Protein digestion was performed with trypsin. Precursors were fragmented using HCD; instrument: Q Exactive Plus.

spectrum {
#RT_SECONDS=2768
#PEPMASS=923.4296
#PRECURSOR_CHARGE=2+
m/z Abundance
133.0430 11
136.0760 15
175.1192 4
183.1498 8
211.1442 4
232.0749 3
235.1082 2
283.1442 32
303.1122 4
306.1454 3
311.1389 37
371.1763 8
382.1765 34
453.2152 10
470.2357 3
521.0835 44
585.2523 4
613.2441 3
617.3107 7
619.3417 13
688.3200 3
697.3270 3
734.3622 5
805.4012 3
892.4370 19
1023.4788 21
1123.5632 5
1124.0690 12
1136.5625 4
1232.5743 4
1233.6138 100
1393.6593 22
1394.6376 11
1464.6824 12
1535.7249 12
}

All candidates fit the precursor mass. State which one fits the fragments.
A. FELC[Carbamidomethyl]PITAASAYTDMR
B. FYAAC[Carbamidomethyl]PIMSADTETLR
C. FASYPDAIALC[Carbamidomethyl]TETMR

It is B, FYAAC[Carbamidomethyl]PIMSADTETLR.

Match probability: 99%
Peak annotations:
- y1, 175.1192
- y5, 619.3417
- y6, 734.3622
- y7, 805.4012
- y8, 892.4370
- y9, 1023.4788
- y10, 1136.5625
- y11, 1233.6138
- y11^2, 617.3107
- y12^2, 697.3270
- y13, 1464.6824
- y14, 1535.7249
- b2, 311.1389
- b3, 382.1765
- b4, 453.2152
- b5, 613.2441
- y12-H2O^2, 688.3200
- a2, 283.1442
- a5, 585.2523
- internal-PI-CO, 183.1498
- internal-PI, 211.1442
- internal-AC[Carbamidomethyl], 232.0749
- internal-YA, 235.1082
- internal-AAC[Carbamidomethyl], 303.1122
- internal-YAA, 306.1454
- internal-C[Carbamidomethyl]PI, 371.1763
- immonium C(cam), 133.0430
- immonium Y, 136.0760